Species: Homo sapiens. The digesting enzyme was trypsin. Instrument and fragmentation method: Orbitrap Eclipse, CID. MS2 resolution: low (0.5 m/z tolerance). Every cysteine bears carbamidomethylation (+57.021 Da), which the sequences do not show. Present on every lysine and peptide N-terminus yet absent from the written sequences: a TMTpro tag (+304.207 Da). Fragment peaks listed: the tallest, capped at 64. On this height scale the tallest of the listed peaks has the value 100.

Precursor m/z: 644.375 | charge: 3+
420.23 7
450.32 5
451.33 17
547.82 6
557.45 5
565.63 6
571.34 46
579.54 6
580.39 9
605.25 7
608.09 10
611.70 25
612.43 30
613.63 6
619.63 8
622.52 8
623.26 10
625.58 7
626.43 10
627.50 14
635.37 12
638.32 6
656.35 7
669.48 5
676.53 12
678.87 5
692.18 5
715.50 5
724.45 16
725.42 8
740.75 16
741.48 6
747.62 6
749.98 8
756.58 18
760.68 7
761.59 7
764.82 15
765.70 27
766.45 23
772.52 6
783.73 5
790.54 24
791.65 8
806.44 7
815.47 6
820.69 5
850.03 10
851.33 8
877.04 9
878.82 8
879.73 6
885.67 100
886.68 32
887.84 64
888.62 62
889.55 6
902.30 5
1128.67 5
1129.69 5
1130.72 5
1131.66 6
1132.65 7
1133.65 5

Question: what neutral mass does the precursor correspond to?
1930.103 Da. Working: subtract the proton mass 1.00728 from the m/z, then multiply by 3.

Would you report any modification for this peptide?
No, there is none to report.

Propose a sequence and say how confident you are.
DCPIKEEK (almost certain)

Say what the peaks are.
y1+ at 451.33, y4++ at 571.34, y7++ at 756.58, b1+ at 420.23, b4+ at 790.54, y2+ or b2+ at 580.39, y6++ or b6++ at 676.53, b4+ M+1 at 791.65

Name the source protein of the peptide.
Tyrosine-protein phosphatase non-receptor type 1 (PTPN1, P18031), residues 343 to 350.

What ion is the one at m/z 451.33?
The peak at m/z 451.33 is assigned to y1+, which represents the last residue (K), charge 1+.